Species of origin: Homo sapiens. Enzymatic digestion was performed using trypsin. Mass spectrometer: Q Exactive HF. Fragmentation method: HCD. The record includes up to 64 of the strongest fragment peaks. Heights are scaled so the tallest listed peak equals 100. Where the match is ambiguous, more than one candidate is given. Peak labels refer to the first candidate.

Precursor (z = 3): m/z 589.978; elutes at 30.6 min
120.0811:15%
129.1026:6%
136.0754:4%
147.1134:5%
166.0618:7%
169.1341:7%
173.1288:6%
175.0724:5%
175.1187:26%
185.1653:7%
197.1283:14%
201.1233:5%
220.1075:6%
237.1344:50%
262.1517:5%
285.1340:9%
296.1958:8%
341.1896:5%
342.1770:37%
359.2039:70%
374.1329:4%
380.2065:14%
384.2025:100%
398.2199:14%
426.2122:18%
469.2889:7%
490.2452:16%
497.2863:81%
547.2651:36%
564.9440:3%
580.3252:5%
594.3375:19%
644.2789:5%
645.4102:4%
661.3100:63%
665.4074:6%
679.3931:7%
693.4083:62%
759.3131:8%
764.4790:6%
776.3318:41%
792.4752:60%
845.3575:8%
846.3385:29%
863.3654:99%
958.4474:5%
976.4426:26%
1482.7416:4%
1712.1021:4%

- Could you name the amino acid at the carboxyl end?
  Arginine, written R.

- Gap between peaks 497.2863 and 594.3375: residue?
  The difference is 97.0512, which corresponds to proline (P), residue mass 97.0528.

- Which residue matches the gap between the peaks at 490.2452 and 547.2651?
  Measured gap 57.0199 versus residue mass 57.0215: a match to glycine (G).

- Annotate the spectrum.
  y(1) +R at 175.12, y(2) +S at 262.15, y(3) +P at 359.20, y(4) +M at 490.25, y(5) +G at 547.27, y(6) +N at 661.31, y(7) +D at 776.33, y(8) +S at 863.37, y(9) +I at 976.44, b(2) +VH at 237.13, b(3) +F at 384.20, b(4) +L at 497.29, b(5) +P at 594.34, b(6) +V at 693.41, b(7) +V at 792.48, y(3)-H2O at 341.19, y(3)-NH3 at 342.18, y(6)-NH3 at 644.28, y(7)-NH3 at 759.31, y(8)-H2O at 845.36, y(8)-NH3 at 846.34, y(9)-H2O at 958.45, a(4) at 469.29, a(7) at 764.48, internal PV-CO at 169.13, internal IS-CO at 173.13, internal PV at 197.13, internal IS at 201.12, internal HF at 285.13, internal PVV at 296.20, internal SDNG at 374.13, internal HFL at 398.22, immonium F at 120.08

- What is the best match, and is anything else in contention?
  VHFLPVVISDNGMPSR, probability 0.99

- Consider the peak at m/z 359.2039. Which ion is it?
  m/z 359.2039 corresponds to y(3), i.e. the last 3 residues (PSR), charge 1+.

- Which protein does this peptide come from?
  Cadherin-5 (CDH5, P33151), residues 550 to 565.

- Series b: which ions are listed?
  b2, b3, b4, b5, b6 and b7.